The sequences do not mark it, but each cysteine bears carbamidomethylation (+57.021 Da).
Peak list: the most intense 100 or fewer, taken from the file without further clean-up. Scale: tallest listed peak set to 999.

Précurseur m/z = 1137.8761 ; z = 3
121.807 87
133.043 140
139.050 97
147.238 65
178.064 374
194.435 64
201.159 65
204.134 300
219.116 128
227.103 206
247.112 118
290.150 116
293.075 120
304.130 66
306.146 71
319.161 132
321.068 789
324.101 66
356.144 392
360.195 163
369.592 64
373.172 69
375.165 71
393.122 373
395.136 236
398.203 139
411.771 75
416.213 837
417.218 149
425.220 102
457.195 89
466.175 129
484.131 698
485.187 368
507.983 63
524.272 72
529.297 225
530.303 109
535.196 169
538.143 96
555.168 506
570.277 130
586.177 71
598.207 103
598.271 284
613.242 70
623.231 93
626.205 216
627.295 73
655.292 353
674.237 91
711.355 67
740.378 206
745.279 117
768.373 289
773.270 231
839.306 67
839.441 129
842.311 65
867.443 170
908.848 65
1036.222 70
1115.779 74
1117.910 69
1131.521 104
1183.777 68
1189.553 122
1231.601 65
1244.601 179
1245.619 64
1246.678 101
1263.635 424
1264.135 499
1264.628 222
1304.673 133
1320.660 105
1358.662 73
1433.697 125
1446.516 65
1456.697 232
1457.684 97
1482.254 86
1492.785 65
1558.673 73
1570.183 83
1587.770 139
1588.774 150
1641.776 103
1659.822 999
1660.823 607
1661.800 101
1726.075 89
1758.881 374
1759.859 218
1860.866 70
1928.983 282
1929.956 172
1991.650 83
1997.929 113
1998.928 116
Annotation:
204.134: y2 +GK
319.161: y3 +D
416.213: y4 +P
529.297: y5 +L
1304.673: y11
1659.822: y14 +PEE
1758.881: y15 +V
1928.983: y17 +GL
1263.635: y22++
321.068: b2 +CC
484.131: b3 +Y
555.168: b4 +A
626.205: b5 +A
773.270: b6 +F
398.203: y4-H2O
133.043: a1
293.075: a2
598.207: a5
745.279: a6
290.150: internal AAF
306.146: internal YAA
356.144: internal PEE
395.136: internal CYA
466.175: internal CYAA
485.187: internal PEEE
598.271: internal PEEEL
655.292: internal PEEELG
417.218: y4 M+1
530.303: y5 M+1
1264.135: y22++ M+1
1264.628: y22++ M+2
1660.823: y14 M+1
Suggested sequence: CCYAAFLPEEELGLVPEELRVDYELPDGK
Reliability: very strong, 99%
Runners-up: none
Calculated mass: 3410.6050 Da
Share of listed intensity explained: 58%
Backbone bonds with an ion: 14 of 28
From protein: Actin-like protein 7B (ACTL7B, Q9Y614)
Taxon: Homo sapiens
Observed mass: 3410.606 Da
Stretches of unproven order: P8-L12, G13-L14, P16-E18, L19-E24, G28-K29

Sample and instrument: Derived from Homo sapiens. Experimental condition: clinical group: histologically normal; time: adult; material: testis; extract: basic reversed-phase peptide fractionation; method: basic reversed-phase fractionation, LTQ Orbitrap Elite; fraction: 12. The enzyme used for digestion was trypsin. Precursors were fragmented using HCD.